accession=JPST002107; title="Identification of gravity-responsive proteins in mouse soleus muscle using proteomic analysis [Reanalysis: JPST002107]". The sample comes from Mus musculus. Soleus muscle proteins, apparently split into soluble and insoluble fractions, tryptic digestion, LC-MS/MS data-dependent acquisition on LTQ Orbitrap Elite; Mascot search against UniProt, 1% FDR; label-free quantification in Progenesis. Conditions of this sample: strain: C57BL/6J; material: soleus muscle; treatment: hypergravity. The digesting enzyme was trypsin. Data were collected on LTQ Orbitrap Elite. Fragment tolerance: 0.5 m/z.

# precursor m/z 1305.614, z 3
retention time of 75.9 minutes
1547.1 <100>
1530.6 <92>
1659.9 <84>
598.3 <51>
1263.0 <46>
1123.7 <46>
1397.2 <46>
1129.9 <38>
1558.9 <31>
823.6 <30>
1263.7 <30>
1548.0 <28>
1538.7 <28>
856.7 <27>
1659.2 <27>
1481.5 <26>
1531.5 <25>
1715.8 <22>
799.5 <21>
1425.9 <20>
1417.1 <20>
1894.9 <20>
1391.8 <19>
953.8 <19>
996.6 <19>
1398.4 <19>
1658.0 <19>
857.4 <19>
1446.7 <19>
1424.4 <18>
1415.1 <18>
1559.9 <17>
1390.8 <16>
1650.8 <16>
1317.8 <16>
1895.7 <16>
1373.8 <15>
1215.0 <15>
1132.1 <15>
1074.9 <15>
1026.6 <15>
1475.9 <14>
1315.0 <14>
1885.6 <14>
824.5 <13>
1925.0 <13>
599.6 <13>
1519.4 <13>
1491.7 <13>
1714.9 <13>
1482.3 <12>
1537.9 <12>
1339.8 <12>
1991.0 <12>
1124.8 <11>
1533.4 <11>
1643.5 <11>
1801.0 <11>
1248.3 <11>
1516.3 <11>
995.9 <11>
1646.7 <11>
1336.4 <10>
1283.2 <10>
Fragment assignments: 598.3 is y5 | 823.6 is y7 | 1317.8 is y11 | 1991.0 is y18 | 1129.9 is y21++ | 1215.0 is y23++ | 1263.0 is y24++ | 1530.6 is y30++ | 1558.9 is y31++ | 1714.9 is y35++ | 1801.0 is y37++ | 799.5 is b9 | 856.7 is b10 | 1123.7 is b13 | 1390.8 is b16 | 1658.0 is b19 | 1925.0 is b22 | 1132.1 is b26++ | 1547.1 is b33++ | 1537.9 is b33-H2O++ | 824.5 is y7 isotope | 1124.8 is b13 isotope
Match: GRTGDSGPAGPP[+15.9949]GPP[+15.9949]GPP[+15.9949]GPP[+15.9949]GPPSGGYDFSFLPQPPQEK (prob. 0.25)